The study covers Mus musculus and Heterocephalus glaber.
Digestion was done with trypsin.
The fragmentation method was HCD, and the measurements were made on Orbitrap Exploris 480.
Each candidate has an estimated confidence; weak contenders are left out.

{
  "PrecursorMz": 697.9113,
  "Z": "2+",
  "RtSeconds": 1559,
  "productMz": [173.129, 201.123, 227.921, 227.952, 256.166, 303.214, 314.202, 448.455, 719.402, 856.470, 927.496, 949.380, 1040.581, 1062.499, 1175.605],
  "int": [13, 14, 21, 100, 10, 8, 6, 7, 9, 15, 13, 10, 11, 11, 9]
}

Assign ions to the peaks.
256.166 is b3+ | 303.214 is y2+ | 719.402 is y6+ | 856.470 is y7+ | 927.496 is y8+ | 1040.581 is y9+

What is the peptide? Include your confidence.
GVVVLAHSVTEKR 99%

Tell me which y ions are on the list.
y2, y6, y7, y8 and y9.

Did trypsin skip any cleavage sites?
Yes, 1; the enzyme did not cut after K12.

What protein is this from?
Aldo-keto reductase family 1 member C1 homolog isoform X1 (LOC101719086, A0AAX6PTS7, Heterocephalus glaber), residues 271 to 283.

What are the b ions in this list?
b3.